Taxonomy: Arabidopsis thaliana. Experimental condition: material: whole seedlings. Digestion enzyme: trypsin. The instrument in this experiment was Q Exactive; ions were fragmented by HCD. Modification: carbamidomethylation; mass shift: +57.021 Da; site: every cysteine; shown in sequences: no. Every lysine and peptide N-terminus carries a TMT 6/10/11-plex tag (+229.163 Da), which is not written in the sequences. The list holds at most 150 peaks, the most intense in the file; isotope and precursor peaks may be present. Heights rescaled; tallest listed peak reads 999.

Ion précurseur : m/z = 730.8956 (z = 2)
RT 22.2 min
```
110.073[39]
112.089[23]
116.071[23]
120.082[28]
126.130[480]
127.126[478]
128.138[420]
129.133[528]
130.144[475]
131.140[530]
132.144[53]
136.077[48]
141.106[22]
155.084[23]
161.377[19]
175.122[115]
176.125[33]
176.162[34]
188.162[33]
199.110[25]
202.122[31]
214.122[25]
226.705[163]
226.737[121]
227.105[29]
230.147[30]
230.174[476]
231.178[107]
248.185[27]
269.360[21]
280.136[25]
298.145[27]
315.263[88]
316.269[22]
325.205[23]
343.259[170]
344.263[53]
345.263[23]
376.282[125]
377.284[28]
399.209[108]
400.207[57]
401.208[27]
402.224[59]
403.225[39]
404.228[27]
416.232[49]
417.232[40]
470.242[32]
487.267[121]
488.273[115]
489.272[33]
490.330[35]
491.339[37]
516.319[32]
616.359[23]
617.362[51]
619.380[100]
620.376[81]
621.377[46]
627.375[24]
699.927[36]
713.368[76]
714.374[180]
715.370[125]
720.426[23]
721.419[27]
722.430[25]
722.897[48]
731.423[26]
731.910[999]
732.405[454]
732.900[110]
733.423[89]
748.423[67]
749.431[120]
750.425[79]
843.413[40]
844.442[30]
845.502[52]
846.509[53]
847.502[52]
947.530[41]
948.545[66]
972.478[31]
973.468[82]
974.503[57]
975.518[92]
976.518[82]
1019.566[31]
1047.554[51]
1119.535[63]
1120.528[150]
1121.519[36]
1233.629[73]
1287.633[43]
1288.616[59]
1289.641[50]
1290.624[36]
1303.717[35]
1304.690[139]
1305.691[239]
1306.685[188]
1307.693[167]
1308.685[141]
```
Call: LFEEPEAPGSR
Probability: 99%
Chemical formula: C62[13C]4H102N15[15N]O21
Intensity explained: 46%
Cleavages seen: 7 of 10
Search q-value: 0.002
Neutral mass: 1459.777 Da
Annotated peaks:
  131.140 tag reporter
  129.133 tag reporter
  126.130 tag reporter
  127.126 tag reporter
  230.174 tag ion
  130.144 tag reporter
  128.138 tag reporter
  343.259 b1
  487.267 y5
  175.122 y1
  399.209 y4-NH3
  231.178 tag ion iso1
  619.380 b3
  315.263 a1
  620.376 b3 iso1
  713.368 y7
  748.423 b4
  400.207 y4-NH3 iso1
  974.503 b6
  132.144 tag reporter iso1
  344.263 b1 iso1
  416.232 y4
  621.377 b3 iso2
  490.330 b2
  176.125 y1 iso1
  470.242 y5-NH3
  120.082 imm F
  298.145 int. PEA
  401.208 y4-NH3 iso2
  280.136 int. PEA-H2O
  720.426 a4
  345.263 b1 iso2
  112.089 imm R-NH3
  316.269 a1 iso1